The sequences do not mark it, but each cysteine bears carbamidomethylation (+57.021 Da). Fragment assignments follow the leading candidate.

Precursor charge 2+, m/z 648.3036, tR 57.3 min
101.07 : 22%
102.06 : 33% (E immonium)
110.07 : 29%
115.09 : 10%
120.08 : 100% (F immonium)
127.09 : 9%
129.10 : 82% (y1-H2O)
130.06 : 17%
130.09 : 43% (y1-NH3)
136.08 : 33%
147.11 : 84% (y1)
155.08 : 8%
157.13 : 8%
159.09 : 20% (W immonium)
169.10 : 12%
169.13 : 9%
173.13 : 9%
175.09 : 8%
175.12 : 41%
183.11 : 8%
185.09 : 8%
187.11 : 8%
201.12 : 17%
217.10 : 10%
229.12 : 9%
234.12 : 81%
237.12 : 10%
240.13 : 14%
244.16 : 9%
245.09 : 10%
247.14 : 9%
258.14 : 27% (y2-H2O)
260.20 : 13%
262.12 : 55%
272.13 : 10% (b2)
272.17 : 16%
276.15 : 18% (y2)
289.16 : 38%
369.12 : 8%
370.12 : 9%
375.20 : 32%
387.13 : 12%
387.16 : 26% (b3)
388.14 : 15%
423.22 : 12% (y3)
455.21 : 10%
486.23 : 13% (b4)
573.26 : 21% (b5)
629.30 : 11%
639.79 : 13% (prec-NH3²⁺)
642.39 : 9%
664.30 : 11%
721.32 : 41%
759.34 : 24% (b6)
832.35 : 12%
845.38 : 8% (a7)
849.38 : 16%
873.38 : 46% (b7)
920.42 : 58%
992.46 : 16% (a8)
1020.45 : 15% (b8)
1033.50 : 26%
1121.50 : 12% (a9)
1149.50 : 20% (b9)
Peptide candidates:
- RDDVSWNFEK | near certain
Mods: none
Elemental formula: C57H82N16O19
Calculated monoisotopic mass: 1294.5942 Da
Bonds covered: 8 of 9
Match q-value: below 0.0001
Neutral mass: 1294.593 Da

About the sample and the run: Sample: Sparus aurata. Recorded for this sample: material: skin mucus; treatment: hypoxia. The peptides result from digestion with trypsin. MS/MS acquired on Q Exactive.